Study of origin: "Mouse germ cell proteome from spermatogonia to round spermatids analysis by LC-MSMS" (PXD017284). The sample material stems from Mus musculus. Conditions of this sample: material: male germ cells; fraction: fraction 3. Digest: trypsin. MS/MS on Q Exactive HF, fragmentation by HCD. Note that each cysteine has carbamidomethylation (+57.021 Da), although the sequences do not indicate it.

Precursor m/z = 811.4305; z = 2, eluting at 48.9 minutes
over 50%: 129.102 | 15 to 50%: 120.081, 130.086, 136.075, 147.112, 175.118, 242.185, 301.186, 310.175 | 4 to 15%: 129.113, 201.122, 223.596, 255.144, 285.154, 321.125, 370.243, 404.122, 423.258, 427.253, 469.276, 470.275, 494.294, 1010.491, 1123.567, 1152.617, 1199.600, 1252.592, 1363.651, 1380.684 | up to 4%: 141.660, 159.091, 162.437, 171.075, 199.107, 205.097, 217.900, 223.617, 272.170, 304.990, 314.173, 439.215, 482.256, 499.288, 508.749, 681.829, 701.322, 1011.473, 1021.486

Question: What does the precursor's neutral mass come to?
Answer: 1620.846 Da; that is (m/z − 1.00728) times 2.

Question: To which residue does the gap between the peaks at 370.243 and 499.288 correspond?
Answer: Between the peaks lies a gap of 129.045, matching glutamate (E), for which the residue mass is 129.043.

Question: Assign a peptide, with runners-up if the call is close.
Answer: LKQELCDQIAIYK
Probability correct: 0.99

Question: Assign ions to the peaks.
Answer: y1-H2O = 129.102 | y2 = 310.175 | y1 = 147.112 | immonium Y = 136.075 | b2 = 242.185 | y1-NH3 = 130.086 | y4 = 494.294 | b3 = 370.243 | y8 = 1010.491 | y9 = 1123.567 | b10 = 1199.600 | y3 = 423.258 | int CDQ = 404.122 | y11-NH3 = 1363.651 | y11 = 1380.684 | y11-H2O^2 = 681.829 | b4 = 499.288 | b4-NH3 = 482.256